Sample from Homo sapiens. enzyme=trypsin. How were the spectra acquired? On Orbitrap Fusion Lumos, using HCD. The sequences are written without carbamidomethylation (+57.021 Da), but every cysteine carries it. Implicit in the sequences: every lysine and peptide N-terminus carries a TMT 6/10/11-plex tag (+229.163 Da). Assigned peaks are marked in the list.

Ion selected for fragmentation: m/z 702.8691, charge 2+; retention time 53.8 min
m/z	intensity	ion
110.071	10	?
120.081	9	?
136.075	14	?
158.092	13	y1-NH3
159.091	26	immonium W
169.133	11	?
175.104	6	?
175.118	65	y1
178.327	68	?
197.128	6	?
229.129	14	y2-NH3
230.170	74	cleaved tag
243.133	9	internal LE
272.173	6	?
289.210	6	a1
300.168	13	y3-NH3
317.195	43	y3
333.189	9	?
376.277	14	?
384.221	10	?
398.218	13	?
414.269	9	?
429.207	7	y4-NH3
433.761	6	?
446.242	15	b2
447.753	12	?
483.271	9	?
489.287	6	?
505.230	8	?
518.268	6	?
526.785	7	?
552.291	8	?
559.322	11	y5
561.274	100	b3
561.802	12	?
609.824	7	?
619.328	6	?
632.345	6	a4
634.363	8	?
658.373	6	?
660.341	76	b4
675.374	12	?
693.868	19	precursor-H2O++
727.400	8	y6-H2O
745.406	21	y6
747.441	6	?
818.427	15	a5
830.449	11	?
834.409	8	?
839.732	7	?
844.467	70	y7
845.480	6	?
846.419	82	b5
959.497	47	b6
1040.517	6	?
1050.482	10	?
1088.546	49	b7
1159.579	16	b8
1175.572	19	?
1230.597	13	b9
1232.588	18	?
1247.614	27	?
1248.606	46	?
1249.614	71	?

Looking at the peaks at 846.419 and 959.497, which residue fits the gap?
Observed 113.078, residue mass 113.084, matched to leucine or isoleucine (L/I).

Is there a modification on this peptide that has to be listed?
No reportable modification.

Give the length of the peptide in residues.
Residues: 10.

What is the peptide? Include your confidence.
SEDVWLEAAR [very high, 99%]